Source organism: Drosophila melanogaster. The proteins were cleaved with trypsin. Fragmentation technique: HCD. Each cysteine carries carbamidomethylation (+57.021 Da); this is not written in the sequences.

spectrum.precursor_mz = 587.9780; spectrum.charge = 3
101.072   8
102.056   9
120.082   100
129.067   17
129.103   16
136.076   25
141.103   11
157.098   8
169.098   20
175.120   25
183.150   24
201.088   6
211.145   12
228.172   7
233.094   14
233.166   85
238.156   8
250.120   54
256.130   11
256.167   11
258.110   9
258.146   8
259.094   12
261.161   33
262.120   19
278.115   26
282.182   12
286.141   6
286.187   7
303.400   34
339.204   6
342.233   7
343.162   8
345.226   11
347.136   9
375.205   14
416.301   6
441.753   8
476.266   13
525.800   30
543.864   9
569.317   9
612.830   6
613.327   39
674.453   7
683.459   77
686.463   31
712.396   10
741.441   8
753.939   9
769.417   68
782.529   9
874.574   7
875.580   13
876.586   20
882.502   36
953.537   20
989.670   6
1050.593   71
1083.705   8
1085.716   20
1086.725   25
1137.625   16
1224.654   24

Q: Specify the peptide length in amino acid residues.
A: 16 residues.

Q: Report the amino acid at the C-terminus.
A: Arginine, i.e. R.

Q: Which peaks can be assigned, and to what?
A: imm F 120.08, GV-CO internal 129.10, imm Y 136.08, PA-CO internal 141.10, GV internal 157.10, PA internal 169.10, y1 175.12, a2 233.17, NY-CO internal 250.12, SPA internal 256.13, b2 261.16, FN internal 262.12, NY internal 278.12, PAL internal 282.18, PALG internal 339.20, SSPA internal 343.16, y3 345.23, b3 375.21, y8 2+ 441.75, y4 476.27, y10 2+ 525.80, y11 2+ 569.32, y12 2+ 612.83, y5 613.33, y6 712.40, y7 769.42, y8 882.50, y9 953.54, y10 1050.59, y11 1137.63, y12 1224.65

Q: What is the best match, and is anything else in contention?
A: LFNYSSPALGVHMGLR
Estimated probability: 0.99

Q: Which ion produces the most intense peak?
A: mz=120.082; ion=imm F; description=the immonium ion of phenylalanine

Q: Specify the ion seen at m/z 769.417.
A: m/z 769.417 is assigned as y7, that is, the last 7 residues (GVHMGLR), charge 1+.

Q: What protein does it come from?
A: RH59033p (Marc, Q8SXE5), residues 309 to 324; number of other genes with the same peptide: 1.